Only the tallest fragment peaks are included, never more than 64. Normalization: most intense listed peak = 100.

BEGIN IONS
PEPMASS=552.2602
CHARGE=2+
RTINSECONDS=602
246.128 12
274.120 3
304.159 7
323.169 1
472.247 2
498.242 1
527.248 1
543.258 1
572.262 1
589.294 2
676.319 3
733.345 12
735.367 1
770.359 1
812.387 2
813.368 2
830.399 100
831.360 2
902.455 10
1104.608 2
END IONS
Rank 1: C[+57.0215]IPGSVADER 99%
Molecular formula: C44H74N14O17S
Theoretical neutral mass: 1102.5077 Da
Mass error: -1.7 ppm
Matched intensity: 89%
Backbone bonds with an ion: 6 of 9
Protein: GGGtGRT protein (Amuc_1903, B2UNK1)
Protein positions: 89-98
Organism: Akkermansia muciniphila
Neutral mass: 1102.506 Da
Termini: one end was not made by the enzyme
Residues the ladder does not order: V6-D8, E9-R10
Marked peaks: a2 246.128, b2 274.120, y2 304.159, y9^2 472.247, PGSVAD internal 527.248, precursor-18^2 543.258, y5-17 572.262, y5 589.294, y6 676.319, y7 733.345, y8-18 812.387, y8-17 813.368, y8 830.399

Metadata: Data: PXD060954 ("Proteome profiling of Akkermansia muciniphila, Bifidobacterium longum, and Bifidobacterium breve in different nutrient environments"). The origin of the sample is Akkermansia muciniphila ATCC BAA-835. Sample conditions: strain: ATCC BAA-835; treatment: monoculture; medium: BHI base medium; material: cell pellet; time: 24 h. Proteolysis: trypsin. Spectrometer: timsTOF Pro.